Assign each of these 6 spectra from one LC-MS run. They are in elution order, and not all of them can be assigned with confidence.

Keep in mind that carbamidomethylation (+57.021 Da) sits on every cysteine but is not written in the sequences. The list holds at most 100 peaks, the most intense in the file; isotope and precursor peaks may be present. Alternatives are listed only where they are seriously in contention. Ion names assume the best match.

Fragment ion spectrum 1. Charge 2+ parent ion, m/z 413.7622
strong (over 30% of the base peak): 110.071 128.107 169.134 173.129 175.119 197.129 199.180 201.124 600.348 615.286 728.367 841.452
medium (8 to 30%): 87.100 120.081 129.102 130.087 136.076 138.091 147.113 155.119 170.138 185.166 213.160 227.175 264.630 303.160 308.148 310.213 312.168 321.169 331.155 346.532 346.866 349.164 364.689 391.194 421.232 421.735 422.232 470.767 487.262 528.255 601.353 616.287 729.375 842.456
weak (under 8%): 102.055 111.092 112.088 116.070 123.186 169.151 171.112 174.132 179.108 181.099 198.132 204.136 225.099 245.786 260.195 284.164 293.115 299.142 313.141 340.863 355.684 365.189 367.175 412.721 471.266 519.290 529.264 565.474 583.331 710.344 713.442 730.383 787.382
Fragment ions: 175.119: y1 | 487.262: y4 | 600.348: y5 | 227.175: b2 | 199.180: a2 | 112.088: imm. R-NH3 | 601.353: y5 iso1
Plausible peptides:
- LLLSQPR - possible, 45%
- none of these - possible, 55%

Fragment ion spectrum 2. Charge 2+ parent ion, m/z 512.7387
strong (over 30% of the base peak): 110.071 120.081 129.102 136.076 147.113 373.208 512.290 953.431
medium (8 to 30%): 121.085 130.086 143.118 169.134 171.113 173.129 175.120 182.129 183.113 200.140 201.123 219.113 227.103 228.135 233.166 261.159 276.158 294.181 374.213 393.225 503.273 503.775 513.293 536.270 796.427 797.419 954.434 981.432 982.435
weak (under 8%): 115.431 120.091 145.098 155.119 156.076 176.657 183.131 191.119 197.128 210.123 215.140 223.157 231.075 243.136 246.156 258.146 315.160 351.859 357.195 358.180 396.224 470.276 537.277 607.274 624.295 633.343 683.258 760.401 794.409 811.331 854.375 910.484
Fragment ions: no ion series assigned
Plausible peptides: none found

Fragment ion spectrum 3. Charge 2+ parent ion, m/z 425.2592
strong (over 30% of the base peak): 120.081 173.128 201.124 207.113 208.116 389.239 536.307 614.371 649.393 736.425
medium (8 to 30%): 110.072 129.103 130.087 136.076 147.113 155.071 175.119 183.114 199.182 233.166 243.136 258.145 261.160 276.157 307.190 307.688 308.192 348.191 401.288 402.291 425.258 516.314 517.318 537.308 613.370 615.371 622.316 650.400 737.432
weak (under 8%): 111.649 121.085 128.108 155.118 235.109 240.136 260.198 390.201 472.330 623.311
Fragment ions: 147.113: y1 | 276.157: y2 | 389.239: y3 | 536.307: y4 | 649.393: y5 | 736.425: y6 | 201.124: b2 | 129.103: y1-H2O | 130.087: y1-NH3 | 258.145: y2-H2O | 183.114: b2-H2O | 173.128: a2 | 425.258: prec^2+ | 233.166: int. LF-CO | 243.136: int. LE | 261.160: int. LF | 348.191: int. SLF | 390.201: int. FLE | 120.081: imm. F | 121.085: imm. F iso1 | 537.308: y4 iso1 | 650.400: y5 iso1 | 737.432: y6 iso1
Plausible peptides:
- LSLFLEK - probable, 95%
Precursor error: +3.6 ppm
Backbone bonds with an ion: 6 of 6

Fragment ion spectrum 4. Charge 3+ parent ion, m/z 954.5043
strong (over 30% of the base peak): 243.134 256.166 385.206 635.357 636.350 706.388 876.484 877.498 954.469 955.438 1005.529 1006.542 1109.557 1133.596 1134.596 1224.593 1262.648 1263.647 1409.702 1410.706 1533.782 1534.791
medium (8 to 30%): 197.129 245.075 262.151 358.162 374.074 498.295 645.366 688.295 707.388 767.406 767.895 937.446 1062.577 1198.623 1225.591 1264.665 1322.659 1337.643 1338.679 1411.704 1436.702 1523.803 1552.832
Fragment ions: no ion series assigned
Plausible peptides: unidentified
Seems to contain ions of: AALELFEQEGLAPYLSR/2 at m/z 954.00, with 256.166: b3 | 262.151: y2 | 385.206: b4 | 498.295: b5 | 706.388: y6 | 1133.596: y10 | 1409.702: y12

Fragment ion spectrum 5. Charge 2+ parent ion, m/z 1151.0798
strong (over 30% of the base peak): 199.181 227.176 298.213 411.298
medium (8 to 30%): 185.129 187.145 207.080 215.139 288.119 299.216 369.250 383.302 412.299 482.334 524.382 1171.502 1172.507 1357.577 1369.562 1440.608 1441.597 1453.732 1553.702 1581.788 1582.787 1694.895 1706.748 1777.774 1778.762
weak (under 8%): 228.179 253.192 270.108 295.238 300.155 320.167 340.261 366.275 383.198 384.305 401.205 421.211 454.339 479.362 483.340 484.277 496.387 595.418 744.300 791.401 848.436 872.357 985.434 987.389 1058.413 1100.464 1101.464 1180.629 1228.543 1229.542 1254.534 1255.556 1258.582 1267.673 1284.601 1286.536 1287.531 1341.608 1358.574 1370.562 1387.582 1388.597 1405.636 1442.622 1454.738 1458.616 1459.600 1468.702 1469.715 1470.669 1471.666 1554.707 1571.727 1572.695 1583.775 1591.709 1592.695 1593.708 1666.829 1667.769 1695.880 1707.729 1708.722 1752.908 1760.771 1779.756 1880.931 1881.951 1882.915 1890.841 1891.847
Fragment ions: no ion series assigned
Plausible peptides: unassigned

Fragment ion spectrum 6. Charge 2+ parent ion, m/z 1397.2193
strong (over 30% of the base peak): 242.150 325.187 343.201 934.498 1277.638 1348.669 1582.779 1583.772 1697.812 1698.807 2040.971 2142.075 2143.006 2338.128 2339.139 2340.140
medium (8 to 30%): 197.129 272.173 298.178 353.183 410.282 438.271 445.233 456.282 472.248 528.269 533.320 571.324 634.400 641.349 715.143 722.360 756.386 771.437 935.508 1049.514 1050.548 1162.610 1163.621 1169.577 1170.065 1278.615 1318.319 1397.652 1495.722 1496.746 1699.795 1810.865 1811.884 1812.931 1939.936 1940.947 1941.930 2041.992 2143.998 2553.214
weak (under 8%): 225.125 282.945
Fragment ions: no ion series assigned
Plausible peptides: unidentified

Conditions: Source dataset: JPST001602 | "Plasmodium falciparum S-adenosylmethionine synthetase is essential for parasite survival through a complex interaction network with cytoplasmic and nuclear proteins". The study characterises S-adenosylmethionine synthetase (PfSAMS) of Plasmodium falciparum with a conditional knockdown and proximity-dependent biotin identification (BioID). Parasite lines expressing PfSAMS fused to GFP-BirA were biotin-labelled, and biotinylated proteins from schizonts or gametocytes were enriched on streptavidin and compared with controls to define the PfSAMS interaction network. Enzyme used for proteolysis: trypsin. Frag. method: HCD.